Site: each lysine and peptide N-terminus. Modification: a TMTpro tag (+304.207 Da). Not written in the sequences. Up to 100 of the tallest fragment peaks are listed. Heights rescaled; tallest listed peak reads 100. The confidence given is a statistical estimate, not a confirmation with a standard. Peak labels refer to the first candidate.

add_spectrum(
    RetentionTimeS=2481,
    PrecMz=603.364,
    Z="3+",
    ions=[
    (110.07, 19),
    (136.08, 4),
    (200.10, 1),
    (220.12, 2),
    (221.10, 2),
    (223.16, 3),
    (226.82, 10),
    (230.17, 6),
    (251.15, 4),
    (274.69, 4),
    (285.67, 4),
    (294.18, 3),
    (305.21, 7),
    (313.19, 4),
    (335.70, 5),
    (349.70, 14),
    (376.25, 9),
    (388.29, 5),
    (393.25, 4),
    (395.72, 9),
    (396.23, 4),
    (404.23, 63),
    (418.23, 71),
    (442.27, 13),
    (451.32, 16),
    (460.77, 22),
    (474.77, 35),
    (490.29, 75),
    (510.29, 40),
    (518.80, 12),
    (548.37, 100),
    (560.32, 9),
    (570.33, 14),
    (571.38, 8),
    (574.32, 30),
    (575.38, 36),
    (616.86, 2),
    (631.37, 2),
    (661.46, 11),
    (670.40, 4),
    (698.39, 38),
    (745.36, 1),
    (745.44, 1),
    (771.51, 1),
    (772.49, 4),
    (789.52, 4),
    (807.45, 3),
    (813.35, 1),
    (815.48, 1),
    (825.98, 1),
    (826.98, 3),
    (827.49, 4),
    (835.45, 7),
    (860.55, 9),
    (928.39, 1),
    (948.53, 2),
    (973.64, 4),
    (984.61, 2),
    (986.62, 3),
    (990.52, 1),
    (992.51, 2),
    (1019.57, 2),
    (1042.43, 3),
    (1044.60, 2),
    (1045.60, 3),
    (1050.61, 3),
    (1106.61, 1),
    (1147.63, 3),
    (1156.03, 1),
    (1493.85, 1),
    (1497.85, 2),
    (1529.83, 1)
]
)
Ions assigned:
* 451.32 = y_1 +K
* 548.37 = y_2 +P
* 274.69 = y_2(2+)
* 661.46 = y_3 +L
* 789.52 = y_4 +Q
* 860.55 = y_5 +A
* 973.64 = y_6 +L
* 442.27 = b_1 +H
* 570.33 = b_2 +Q
* 285.67 = b_2(2+)
* 698.39 = b_3 +Q
* 349.70 = b_3(2+)
* 835.45 = b_4 +H
* 418.23 = b_4(2+)
* 948.53 = b_5 +L
* 474.77 = b_5(2+)
* 1019.57 = b_6 +A
* 510.29 = b_6(2+)
* 1147.63 = b_7 +Q
* 574.32 = b_7(2+)
* 771.51 = y_4-H2O
* 772.49 = y_4-NH3
* 670.40 = a_3
* 807.45 = a_4
* 200.10 = internal-AQ
* 223.16 = internal-HL-CO
* 251.15 = internal-HL
* 313.19 = internal-LAQ
* 110.07 = imm. H
* 305.21 = whole tag
Best hit: HQQHLAQLPK (99%)
Formula: C69[13C]14H136N20[15N]4O20 | Share of listed intensity explained: 59% | Bond coverage: 9 of 9 | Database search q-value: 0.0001 | Observed mass: 1807.070 Da

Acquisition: Peptides were produced with trypsin as the protease. Spectra were acquired on Orbitrap Fusion Lumos.